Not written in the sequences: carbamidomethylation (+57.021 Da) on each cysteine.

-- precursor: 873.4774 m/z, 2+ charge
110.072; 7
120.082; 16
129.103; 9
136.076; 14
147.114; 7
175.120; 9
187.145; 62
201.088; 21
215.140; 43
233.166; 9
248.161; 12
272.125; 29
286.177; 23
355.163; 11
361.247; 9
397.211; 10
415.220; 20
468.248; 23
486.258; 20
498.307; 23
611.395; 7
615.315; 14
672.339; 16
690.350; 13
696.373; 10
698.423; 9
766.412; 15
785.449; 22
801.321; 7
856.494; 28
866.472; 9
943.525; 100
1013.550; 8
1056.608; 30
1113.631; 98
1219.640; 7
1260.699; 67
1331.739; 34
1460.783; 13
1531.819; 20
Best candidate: TIAEAFGISASSLHLTK, 99%
Modifications: none | Elemental formula: C78H128N20O25 | Precursor mass error: +2.5 ppm | Explained intensity: 91% | Bond coverage: 15 of 16 | Species: Homo sapiens
Annotation: y1+ = 147.11; y2+ = 248.16; y3+ = 361.25; y4+ = 498.31; y5+ = 611.40; y6+ = 698.42; y7+ = 785.45; y8+ = 856.49; y9+ = 943.53; y10+ = 1056.61; y11+ = 1113.63; y12+ = 1260.70; y13+ = 1331.74; y14+ = 1460.78; y15+ = 1531.82; y15++ = 766.41; b2+ = 215.14; b3+ = 286.18; b4+ = 415.22; b5+ = 486.26; b7+ = 690.35; y1-H2O+ = 129.10; b4-H2O+ = 397.21; b5-H2O+ = 468.25; b6-H2O+ = 615.32; b7-H2O+ = 672.34; a2+ = 187.15; internal AE = 201.09; internal AEA = 272.13; H immonium = 110.07; F immonium = 120.08

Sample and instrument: Species of origin: Homo sapiens. Fragmentation: HCD.